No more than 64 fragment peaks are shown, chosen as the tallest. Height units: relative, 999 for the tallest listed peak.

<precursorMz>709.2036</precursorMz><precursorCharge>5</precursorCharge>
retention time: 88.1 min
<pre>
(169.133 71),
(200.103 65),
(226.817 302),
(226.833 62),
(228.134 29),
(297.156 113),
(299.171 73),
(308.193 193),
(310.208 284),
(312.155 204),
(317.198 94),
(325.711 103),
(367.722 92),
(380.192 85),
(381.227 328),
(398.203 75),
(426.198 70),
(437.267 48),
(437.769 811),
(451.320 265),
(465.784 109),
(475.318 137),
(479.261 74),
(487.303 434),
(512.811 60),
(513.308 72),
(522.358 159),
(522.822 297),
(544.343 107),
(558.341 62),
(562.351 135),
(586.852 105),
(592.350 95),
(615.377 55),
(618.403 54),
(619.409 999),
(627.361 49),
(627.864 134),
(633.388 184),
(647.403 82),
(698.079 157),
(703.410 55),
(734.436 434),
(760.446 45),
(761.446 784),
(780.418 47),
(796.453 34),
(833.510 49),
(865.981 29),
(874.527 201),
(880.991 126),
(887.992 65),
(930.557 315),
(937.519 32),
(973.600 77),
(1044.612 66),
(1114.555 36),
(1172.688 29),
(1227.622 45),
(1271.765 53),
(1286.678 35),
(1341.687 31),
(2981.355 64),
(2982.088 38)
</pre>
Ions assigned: y(1)+ +K(tmtpro) at 451.32, y(2)+ +A at 522.36, y(3)+ +P at 619.41, y(3)++ at 310.21, y(4)+ +D at 734.44, y(4)++ at 367.72, y(5)+ +V at 833.51, y(6)+ +P at 930.56, y(6)++ at 465.78, y(15)++ at 887.99, y(16)++ +V at 937.52, b(2)+ +(tmtpro)-AV at 475.32, b(3)+ +S at 562.35, b(4)+ +A at 633.39, b(5)+ +Q at 761.45, b(6)+ +L at 874.53, b(7)+ +V at 973.60, b(10)+ +AAG at 1172.69, b(11)+ +V at 1271.77, b(3)-H2O+ at 544.34, b(4)-H2O+ at 615.38, int. AQ at 200.10, int. LN at 228.13, int. PAQ at 297.16, int. ALN at 299.17, int. PVD at 312.16, int. PAQT at 398.20, int. NPVD at 426.20
Peptide call: (tmtpro)-AVSAQLVAAGVPAQTVTSIGMGALNPVDPAK(tmtpro)
ID confidence: 0.99
PTMs: a TMTpro tag on the N-terminus and a TMTpro tag on K31
Chemical formula: C144[13C]14H267N37[15N]4O47S
Theoretical neutral mass: 3540.9835 Da
Precursor error: -0.5 ppm
Intensity explained: 54%
Cleavages seen: 16 of 30
Species: Bdellovibrio bacteriovorus
Observed mass: 3540.982 Da

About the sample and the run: Material from Bdellovibrio bacteriovorus HD100 was analysed. The sample: strain: HD100 and K-12 MG1655; material: cell pellet; genotype: wild type; medium: Ca/HEPES buffer. The peptides result from digestion with trypsin. MS instrument: Orbitrap Fusion Lumos.